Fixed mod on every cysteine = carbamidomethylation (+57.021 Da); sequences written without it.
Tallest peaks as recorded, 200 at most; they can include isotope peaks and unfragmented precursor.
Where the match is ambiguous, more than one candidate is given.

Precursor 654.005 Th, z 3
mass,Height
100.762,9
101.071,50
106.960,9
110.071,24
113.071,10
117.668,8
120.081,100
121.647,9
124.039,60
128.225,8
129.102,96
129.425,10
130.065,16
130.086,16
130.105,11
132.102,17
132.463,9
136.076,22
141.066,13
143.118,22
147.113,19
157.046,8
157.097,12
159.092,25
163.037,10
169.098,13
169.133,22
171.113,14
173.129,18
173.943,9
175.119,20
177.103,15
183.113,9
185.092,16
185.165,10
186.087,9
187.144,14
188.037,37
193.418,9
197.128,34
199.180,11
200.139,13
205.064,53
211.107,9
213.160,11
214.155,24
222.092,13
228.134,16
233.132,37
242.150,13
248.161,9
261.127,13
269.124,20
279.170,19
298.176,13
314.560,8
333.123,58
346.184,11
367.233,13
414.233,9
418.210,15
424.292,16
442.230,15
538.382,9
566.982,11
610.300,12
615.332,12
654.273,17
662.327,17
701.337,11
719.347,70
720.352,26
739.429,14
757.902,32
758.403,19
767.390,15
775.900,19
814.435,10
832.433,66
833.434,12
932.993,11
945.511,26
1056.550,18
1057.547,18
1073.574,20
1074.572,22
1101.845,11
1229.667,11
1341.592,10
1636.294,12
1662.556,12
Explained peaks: 147.11 -> y1 | 248.16 -> y2 | 662.33 -> y6 | 719.35 -> y7 | 832.43 -> y8 | 945.51 -> y9 | 1073.57 -> y10 | 1229.67 -> y12 | 615.33 -> y12^2 | 757.90 -> y15^2 | 814.44 -> y16^2 | 205.06 -> b2 | 333.12 -> b3 | 129.10 -> y1-H2O | 130.09 -> y1-NH3 | 701.34 -> y7-H2O | 1056.55 -> y10-NH3 | 141.07 -> b2-CH4SO | 269.12 -> b3-CH4SO | 228.13 -> int LGG | 101.07 -> imm(Q) | 110.07 -> imm(H) | 136.08 -> imm(Y) | 720.35 -> y7 M+1 | 758.40 -> y15^2 M+1 | 833.43 -> y8 M+1 | 1057.55 -> y10-NH3 M+1 | 1074.57 -> y10 M+1
Putative peptide: GM[Oxidation]QIGLDGVQLLGGHGYTK
Match confidence: possible, 50%
Alternatives: GM[Oxidation]QLGLDGVQLLGGHGYTK (possible, 50%)
These differ only by I and L, which have the same mass.
Measured neutral mass: 1958.993 Da

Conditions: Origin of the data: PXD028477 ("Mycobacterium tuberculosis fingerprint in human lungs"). The study's record names Homo sapiens and Mycobacterium tuberculosis H37Rv. The protease here was trypsin. Instrument: Q Exactive HF-X.